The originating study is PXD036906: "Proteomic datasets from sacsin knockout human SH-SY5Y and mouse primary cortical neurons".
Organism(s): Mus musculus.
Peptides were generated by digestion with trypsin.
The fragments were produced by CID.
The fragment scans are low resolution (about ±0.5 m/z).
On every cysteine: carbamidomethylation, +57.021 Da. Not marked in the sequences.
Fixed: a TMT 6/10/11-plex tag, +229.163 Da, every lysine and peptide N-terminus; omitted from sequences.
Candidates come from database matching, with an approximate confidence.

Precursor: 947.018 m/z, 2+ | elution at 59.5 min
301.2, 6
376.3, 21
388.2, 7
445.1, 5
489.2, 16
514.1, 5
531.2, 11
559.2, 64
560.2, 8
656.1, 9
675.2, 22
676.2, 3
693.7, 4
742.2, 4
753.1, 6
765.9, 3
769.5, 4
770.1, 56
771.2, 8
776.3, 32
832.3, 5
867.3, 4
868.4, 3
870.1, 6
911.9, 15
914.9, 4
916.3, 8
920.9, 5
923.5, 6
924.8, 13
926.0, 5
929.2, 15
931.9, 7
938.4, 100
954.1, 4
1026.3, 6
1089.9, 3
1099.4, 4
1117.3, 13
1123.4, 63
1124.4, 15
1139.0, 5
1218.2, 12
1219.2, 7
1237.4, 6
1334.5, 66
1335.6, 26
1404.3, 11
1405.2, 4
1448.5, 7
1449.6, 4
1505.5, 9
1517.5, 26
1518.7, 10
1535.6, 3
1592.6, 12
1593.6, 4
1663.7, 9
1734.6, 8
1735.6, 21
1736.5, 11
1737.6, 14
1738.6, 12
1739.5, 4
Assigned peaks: 489.2 y2 +LK; 675.2 y3 +W; 776.3 y4 +T; 1026.3 y6 +SY; 1123.4 y7 +P; 1237.4 y8 +N; 1334.5 y9 +P; 1448.5 y10 +N; 1505.5 y11 +G; 1592.6 y12 +S; 388.2 b2 +AS; 445.1 b3 +G; 559.2 b4 +N; 656.1 b5 +P; 770.1 b6 +N; 867.3 b7 +P; 954.1 b8 +S; 1117.3 b9 +Y; 1218.2 b10 +T; 1404.3 b11 +W; 1517.5 b12 +L; 1099.4 b9-H2O; 531.2 a4; 742.2 a6; 560.2 b4 isotope; 676.2 y3 isotope; 771.2 b6 isotope; 1124.4 y7 isotope; 1219.2 b10 isotope; 1335.6 y9 isotope; 1405.2 b11 isotope; 1449.6 y10 isotope; 1518.7 b12 isotope; 1593.6 y12 isotope
Top hit: ASGNPNPSYTWLK
Probability correct: 0.99
Theoretical neutral mass: 1892.0198 Da
Intensity explained: 63%
From protein: Contactin-6 (Cntn6, Q9JMB8)
Location: 341-353
Taxon: Mus musculus
Observed mass: 1892.021 Da